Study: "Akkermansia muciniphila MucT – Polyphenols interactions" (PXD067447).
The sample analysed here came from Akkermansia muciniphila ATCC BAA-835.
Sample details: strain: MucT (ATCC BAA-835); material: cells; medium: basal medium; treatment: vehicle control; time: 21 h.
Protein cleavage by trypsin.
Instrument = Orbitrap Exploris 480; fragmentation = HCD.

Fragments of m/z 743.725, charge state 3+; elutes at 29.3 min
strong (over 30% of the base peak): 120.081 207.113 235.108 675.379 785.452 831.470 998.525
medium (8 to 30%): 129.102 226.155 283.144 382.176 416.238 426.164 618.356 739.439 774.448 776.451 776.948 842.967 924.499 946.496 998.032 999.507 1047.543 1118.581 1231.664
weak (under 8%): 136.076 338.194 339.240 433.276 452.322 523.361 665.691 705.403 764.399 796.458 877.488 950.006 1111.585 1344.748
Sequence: SFFYDPKLIATDGVGGQSAKK, probability 0.99
PTMs: none
Formula: C102H157N25O31
Monoisotopic mass: 2228.1477 Da
Matched intensity: 86%
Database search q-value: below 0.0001
Protein match: GTPase Obg (obg, B2UQ30)
Protein's organism: Akkermansia muciniphila
Neutral mass: 2228.153 Da
Residues the ladder does not order: S1-F2, P6-K7, G16-Q17, S18-K21
Assigned peaks: [(433.276, "y4"), (618.356, "y6"), (675.379, "y7"), (338.194, "y7++"), (774.448, "y8"), (831.470, "y9"), (416.238, "y9++"), (946.496, "y10"), (1047.543, "y11"), (1118.581, "y12"), (1231.664, "y13"), (1344.748, "y14"), (785.452, "y16++"), (842.967, "y17++"), (924.499, "y18++"), (998.032, "y19++"), (665.691, "y19+++"), (235.108, "b2"), (382.176, "b3"), (1111.585, "b9"), (129.102, "y1-H2O"), (776.451, "y16-H2O++"), (207.113, "a2"), (226.155, "internal-PK"), (339.240, "internal-PKL"), (426.164, "internal-FYD"), (452.322, "internal-PKLI"), (523.361, "internal-PKLIA"), (120.081, "F immonium"), (136.076, "Y immonium"), (776.948, "y16-H2O++ iso1")]